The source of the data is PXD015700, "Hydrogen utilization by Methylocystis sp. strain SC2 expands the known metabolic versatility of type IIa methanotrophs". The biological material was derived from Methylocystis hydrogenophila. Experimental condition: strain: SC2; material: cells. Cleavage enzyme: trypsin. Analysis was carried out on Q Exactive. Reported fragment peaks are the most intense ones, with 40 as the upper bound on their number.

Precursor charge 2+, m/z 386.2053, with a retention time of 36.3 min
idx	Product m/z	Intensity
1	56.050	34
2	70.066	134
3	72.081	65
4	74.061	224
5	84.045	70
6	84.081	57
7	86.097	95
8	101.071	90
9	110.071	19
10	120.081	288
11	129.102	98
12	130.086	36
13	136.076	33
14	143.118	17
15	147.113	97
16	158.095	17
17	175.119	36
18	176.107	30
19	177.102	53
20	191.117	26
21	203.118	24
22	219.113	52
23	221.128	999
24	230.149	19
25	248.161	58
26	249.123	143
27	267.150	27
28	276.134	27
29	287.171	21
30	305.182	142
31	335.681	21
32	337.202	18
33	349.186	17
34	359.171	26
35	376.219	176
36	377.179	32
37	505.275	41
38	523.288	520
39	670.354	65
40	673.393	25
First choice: TFFAGTK (high, 99%)
Modifications: none; Calculated monoisotopic mass: 770.3963 Da; Precursor mass error: -0.3 ppm; Intensity explained: 79%; Bonds covered: 6 of 6; Observed mass: 770.396 Da; Stretches of unproven order: none
Peaks accounted for:
- 221.128: a_2
- 523.288: y_5
- 120.081: F immonium
- 74.061: a_1
- 376.219: y_4
- 249.123: b_2
- 305.182: y_3
- 129.102: y_1-H2O
- 147.113: y_1
- 670.354: y_6
- 248.161: y_2
- 84.081: K-NH3 immonium
- 219.113: internal FA
- 505.275: y_5-H2O
- 130.086: y_1-NH3
- 377.179: internal FAGT
- 276.134: internal FAG
- 191.117: internal FA-CO
- 287.171: y_3-H2O
- 335.681: y_6²⁺
- 230.149: y_2-H2O